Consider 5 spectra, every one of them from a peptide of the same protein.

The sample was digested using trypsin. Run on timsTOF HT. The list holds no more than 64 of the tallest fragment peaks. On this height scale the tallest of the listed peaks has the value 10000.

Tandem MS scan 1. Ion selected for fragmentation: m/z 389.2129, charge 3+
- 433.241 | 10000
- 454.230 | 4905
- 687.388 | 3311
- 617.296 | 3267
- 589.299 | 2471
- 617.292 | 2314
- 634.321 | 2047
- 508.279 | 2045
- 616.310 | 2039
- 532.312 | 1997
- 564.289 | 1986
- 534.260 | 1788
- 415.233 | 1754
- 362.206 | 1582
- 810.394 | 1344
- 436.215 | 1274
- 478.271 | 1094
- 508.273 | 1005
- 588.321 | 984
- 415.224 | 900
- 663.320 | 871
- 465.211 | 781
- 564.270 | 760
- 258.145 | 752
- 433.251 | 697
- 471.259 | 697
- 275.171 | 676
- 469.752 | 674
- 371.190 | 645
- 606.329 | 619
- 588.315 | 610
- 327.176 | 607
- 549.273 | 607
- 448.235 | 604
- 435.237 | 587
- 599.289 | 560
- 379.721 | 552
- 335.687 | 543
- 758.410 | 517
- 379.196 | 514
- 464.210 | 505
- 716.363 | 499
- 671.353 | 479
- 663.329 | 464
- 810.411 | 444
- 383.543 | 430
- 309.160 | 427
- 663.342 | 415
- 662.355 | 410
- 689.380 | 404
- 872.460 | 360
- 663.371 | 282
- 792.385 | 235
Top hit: QVKDYVASQK
Est. probability: 0.99
Interpreted peaks: y2-NH3 = 258.145, y2 = 275.171, y3 = 362.206, precursor-NH3(3+) = 383.543, y4-H2O = 415.233, y4 = 433.241, b4-NH3 = 454.230, y8(2+) = 469.752, b4 = 471.259, y5 = 532.312, a5 = 606.329, b5-H2O = 616.310, b5-NH3 = 617.292, b5 = 634.321, b6-NH3 = 716.363, y7-H2O = 792.385, y7 = 810.394

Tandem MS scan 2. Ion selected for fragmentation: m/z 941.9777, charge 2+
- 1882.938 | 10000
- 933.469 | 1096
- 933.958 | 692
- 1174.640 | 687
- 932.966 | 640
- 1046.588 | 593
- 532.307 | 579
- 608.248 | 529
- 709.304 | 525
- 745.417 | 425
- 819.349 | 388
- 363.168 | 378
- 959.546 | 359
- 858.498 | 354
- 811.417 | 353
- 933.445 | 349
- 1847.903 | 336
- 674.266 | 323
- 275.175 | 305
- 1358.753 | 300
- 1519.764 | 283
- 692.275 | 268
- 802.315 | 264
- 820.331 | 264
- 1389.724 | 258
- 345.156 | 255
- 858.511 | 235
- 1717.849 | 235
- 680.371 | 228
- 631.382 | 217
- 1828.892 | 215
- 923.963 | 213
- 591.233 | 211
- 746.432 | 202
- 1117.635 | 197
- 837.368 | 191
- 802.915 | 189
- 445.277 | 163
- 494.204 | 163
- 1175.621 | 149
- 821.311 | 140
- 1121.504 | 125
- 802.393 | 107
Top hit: FNTMNTGASTINVSGLGAK
Est. probability: 0.99
Interpreted peaks: y3 = 275.175, b3-H2O = 345.156, b3 = 363.168, y5 = 445.277, b4 = 494.204, y6 = 532.307, b5-NH3 = 591.233, b5 = 608.248, y7 = 631.382, b6-NH3 = 692.275, b6 = 709.304, y8 = 745.417, y17-NH3(2+) = 802.915, y17(2+) = 811.417, b8-H2O = 819.349, b8-NH3 = 820.331, b8 = 837.368, y9 = 858.498, precursor-H2O(2+) = 932.966, precursor-NH3(2+) = 933.445, precursor-H2O(2+)+i = 933.469, y10 = 959.546, y11 = 1046.588, y12 = 1117.635, b11-NH3 = 1121.504, y13 = 1174.640, y15 = 1389.724, y18-H2O = 1717.849, precursor = 1882.938

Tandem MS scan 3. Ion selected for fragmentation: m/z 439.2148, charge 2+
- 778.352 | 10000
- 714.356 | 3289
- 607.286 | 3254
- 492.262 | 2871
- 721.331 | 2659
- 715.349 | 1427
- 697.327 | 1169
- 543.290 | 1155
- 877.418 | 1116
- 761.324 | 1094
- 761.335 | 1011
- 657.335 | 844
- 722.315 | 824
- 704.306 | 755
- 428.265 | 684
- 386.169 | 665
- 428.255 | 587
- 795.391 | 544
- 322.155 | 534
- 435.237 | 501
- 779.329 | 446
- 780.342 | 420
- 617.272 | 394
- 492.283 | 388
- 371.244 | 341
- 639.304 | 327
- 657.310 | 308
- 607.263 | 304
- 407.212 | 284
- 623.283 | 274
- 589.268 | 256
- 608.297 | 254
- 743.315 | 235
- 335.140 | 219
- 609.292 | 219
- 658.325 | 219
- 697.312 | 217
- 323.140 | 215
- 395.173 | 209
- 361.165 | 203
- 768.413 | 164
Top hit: VGNDGIM(+15.99)R
Est. probability: 0.99
Interpreted peaks: y2 = 322.155, y6(2+) = 361.165, b4 = 386.169, precursor-CH4SO(2+) = 407.212, y4-CH4SO = 428.265, y3 = 435.237, y4 = 492.262, y5-CH4SO = 543.290, y5-H2O = 589.268, y5 = 607.286, y6-CH4SO = 657.335, y6-NH3 = 704.306, y7-CH4SO = 714.356, y6 = 721.331, y7-NH3 = 761.324, y7 = 778.352, precursor = 877.418

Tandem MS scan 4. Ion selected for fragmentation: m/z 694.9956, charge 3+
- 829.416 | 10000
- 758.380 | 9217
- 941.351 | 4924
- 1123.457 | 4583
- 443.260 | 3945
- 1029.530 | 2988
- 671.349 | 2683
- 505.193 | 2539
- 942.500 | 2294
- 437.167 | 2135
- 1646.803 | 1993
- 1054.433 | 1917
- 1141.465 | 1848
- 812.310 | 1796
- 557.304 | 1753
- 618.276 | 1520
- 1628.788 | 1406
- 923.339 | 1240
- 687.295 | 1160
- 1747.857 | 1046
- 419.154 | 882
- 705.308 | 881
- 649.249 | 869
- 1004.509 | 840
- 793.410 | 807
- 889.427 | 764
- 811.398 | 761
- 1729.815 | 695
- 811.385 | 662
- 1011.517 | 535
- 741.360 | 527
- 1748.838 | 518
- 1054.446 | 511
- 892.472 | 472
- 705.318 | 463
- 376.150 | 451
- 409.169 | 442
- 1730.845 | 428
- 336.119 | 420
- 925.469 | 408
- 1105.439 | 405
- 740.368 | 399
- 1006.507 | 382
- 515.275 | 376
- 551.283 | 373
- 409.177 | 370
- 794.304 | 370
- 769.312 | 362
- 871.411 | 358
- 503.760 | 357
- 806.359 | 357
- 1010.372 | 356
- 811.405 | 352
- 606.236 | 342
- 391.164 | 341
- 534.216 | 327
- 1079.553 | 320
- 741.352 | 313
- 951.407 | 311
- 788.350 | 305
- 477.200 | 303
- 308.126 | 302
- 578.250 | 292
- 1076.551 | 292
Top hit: DGYTPDYEISLASNNPQAK
Est. probability: 0.99
Interpreted peaks: a3 = 308.126, b3 = 336.119, int(PDY) = 376.150, a4 = 409.169, b4-H2O = 419.154, b4 = 437.167, y4 = 443.260, int(YTPD) = 477.200, int(PDYE) = 505.193, y10(2+) = 515.275, b5 = 534.216, y5 = 557.304, int(PDYEI) = 618.276, b6 = 649.249, y6 = 671.349, int(PDYEIS) = 705.308, y7-H2O = 740.368, y7-NH3 = 741.352, y7 = 758.380, b7-H2O = 794.304, y8-H2O = 811.405, b7 = 812.310, y8 = 829.416, b8-H2O = 923.339, y9-NH3 = 925.469, b8 = 941.351, y9 = 942.500, y10-H2O = 1011.517, y10 = 1029.530, b9 = 1054.433, b10-H2O = 1123.457, b10 = 1141.465, y15-H2O = 1628.788, y15 = 1646.803, y16 = 1747.857

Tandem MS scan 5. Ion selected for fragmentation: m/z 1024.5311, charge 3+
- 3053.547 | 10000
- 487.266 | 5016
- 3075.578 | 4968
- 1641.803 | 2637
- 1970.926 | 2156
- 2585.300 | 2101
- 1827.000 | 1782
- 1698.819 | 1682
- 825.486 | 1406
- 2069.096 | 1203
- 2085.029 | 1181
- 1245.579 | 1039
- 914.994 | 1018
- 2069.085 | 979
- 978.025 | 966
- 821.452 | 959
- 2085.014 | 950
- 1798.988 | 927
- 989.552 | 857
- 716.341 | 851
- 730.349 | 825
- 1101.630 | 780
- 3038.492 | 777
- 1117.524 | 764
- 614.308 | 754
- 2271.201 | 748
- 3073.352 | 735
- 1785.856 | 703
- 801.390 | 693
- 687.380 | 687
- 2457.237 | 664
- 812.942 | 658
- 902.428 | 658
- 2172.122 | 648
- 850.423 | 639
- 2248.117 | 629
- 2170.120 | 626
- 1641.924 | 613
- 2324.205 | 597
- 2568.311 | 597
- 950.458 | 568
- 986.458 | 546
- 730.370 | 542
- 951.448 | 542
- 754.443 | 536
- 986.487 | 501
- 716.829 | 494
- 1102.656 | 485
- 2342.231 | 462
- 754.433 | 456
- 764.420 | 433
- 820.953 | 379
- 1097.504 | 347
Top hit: LDVAKNLAYIANSGPLWQNTTADQPGWK
Est. probability: 0.99
Interpreted peaks: y4 = 487.266, b13(2+) = 687.380, y12(2+) = 716.341, y6 = 730.349, b7 = 754.443, b15(2+) = 764.420, y7 = 801.390, b16(2+) = 820.953, b8 = 825.486, y8 = 902.428, y17(2+) = 950.458, b18(2+) = 978.025, y9-NH3 = 986.458, b10 = 1101.630, y10 = 1117.524, y11 = 1245.579, y14 = 1641.803, y15 = 1698.819, y16 = 1785.856, a17 = 1798.988, b17 = 1827.000, y18 = 1970.926, b19 = 2069.085, b20 = 2170.120, b21 = 2271.201, b22-H2O = 2324.205, b22 = 2342.231, b23 = 2457.237, b24-NH3 = 2568.311, b24 = 2585.300

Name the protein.
Tail fiber protein (A0A6M4B7C7, Pseudomonas phage).

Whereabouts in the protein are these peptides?
DGYTPDYEISLASNNPQAK (56-74), VGNDGIMR (120-127), FNTMNTGASTINVSGLGAK (302-320), QVKDYVASQK (377-386), LDVAKNLAYIANSGPLWQNTTADQPGWK (475-502).

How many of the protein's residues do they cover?
Sequence coverage is 9% (84 of 987 residues).